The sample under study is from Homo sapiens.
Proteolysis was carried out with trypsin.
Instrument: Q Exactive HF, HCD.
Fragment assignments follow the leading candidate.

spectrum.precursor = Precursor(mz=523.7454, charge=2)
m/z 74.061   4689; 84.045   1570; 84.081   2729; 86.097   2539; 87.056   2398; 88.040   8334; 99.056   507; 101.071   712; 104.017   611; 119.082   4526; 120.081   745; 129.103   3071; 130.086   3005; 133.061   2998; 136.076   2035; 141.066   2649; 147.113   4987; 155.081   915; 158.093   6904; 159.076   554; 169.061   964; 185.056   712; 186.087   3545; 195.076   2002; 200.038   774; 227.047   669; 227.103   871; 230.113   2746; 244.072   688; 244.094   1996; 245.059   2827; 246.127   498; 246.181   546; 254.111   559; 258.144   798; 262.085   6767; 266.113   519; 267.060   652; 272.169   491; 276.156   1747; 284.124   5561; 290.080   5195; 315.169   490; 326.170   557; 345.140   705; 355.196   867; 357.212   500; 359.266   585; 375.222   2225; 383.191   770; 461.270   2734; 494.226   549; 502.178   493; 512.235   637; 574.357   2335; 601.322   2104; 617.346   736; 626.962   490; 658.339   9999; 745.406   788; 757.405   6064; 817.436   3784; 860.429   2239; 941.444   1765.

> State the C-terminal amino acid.
Lysine, written K.

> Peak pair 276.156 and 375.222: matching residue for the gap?
Observed 99.066, residue mass 99.068, matched to valine (V).

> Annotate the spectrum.
y6 (658.339) | a1 (88.040) | a2 (262.085) | y7 (757.405) | internal-GPE (284.124) | b2 (290.080) | y1 (147.113) | y1-H2O (129.103) | y1-NH3 (130.086) | Imm-K-NH3 (84.081) | y3 (375.222) | y5 (601.322) | y2 (276.156) | Imm-E-H2O (84.045) | y2-H2O (258.144) | internal-VGPE (383.191) | internal-PEV (326.170) | internal-GPE-H2O (266.113) | y3-H2O (357.212)

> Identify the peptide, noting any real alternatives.
DC(pam)VGPEVEK (secure, 99%)
Probable co-eluting peptide: NADQEELVK (2+), giving b2 (186.087) | y2 (246.181) | y3 (359.266) | y5 (617.346) | y6 (745.406) | y7 (860.429)